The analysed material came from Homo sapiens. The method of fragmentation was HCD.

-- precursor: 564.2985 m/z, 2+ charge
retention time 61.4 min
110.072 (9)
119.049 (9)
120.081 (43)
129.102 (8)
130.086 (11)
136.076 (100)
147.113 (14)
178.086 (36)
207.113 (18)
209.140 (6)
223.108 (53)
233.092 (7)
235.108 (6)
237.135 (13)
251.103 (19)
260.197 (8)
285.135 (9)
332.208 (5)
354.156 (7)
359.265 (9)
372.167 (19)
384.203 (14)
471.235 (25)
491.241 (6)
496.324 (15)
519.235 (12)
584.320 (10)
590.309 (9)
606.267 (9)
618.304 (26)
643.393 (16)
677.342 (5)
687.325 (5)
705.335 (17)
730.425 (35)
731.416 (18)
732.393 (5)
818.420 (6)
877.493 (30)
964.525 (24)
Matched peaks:
| m/z | ion |
|---|---|
| 110.072 | immonium H |
| 120.081 | immonium F |
| 129.102 | y1-H2O |
| 130.086 | y1-NH3 |
| 136.076 | immonium Y |
| 147.113 | y1 |
| 207.113 | internal-SF-CO |
| 209.140 | internal-HV-CO |
| 223.108 | a2 |
| 233.092 | b2-H2O |
| 235.108 | internal-SF |
| 237.135 | internal-HV |
| 251.103 | b2 |
| 260.197 | y2 |
| 285.135 | internal-FH |
| 354.156 | internal-SFH-H2O |
| 359.265 | y3 |
| 372.167 | internal-SFH |
| 384.203 | internal-FHV |
| 471.235 | internal-SFHV |
| 491.241 | b8++ |
| 496.324 | y4 |
| 519.235 | internal-FSFH |
| 643.393 | y5 |
| 730.425 | y6 |
| 877.493 | y7 |
| 964.525 | y8 |
Hits: {"YSFSFHVIK": "confident"}
Molecular formula: C56H78N12O13 | Precursor mass error: +1.2 ppm | Bond coverage: 8 of 8 | From protein: Cerebellin-4 (CBLN4, Q9NTU7) | Taxon: Homo sapiens | Neutral mass: 1126.582 Da